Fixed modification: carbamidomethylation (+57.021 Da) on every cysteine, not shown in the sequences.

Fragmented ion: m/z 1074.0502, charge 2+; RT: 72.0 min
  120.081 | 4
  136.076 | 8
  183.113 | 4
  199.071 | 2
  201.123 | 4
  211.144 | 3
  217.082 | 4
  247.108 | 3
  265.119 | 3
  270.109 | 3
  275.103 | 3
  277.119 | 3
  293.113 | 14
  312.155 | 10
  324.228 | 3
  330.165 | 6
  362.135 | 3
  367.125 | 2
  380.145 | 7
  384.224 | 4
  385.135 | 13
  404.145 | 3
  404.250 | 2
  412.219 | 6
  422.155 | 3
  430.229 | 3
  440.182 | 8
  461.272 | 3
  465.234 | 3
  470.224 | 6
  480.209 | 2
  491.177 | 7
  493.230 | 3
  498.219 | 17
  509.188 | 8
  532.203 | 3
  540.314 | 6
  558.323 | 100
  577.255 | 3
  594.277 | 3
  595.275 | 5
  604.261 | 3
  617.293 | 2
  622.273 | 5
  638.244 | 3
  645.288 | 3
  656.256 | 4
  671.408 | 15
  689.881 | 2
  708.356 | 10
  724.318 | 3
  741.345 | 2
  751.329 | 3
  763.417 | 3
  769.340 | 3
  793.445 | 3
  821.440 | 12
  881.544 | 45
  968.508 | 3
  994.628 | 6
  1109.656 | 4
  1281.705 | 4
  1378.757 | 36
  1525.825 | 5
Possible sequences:
  LSEYEFPGDDIPIIPGSGLK (0.99)
Modifications: none; Elemental formula: C99H151N21O32; Precursor mass error: +1.1 ppm; Share of listed intensity explained: 84%; Observed mass: 2146.086 Da; Specificity: one end was not made by the enzyme
Marked peaks: y_6+ 558.32 | y_9+ 881.54 | y_14+ 1378.76 | internal PGDDI 498.22 | y_7+ 671.41 | internal EY 293.11 | internal PGDD 385.14 | b_3-H2O+ 312.16 | internal YEF 440.18 | internal SEYE 509.19 | Y immonium 136.08 | internal SEY 380.15 | y_10+ 994.63 | internal PGSGL 412.22 | b_3+ 330.17 | y_6-H2O+ 540.31 | b_5+ 622.27 | y_15+ 1525.83 | internal PGDDIP 595.28 | internal SE 217.08 | y_13+ 1281.71 | b_2-H2O+ 183.11 | b_2+ 201.12 | F immonium 120.08 | y_11+ 1109.66 | b_6+ 769.34 | internal EF 277.12 | b_5-H2O+ 604.26 | b_4+ 493.23 | internal EY-CO 265.12 | a_4+ 465.23 | b_6-H2O+ 751.33 | internal PGD 270.11 | internal SEY-H2O 362.14 | internal EYE-H2O 404.15 | internal EYE 422.16 | internal IP 211.14 | y_5+ 461.27 | internal IPI 324.23 | internal EY-H2O 275.10 | y_15++ 763.42 | a_5+ 594.28 | a_6+ 741.35 | y_14++ 689.88 | internal SE-H2O 199.07 | y_4+ 404.25

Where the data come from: The proteins were cleaved with trypsin. MS2 spectra: HCD, acquired on Orbitrap Exploris 480.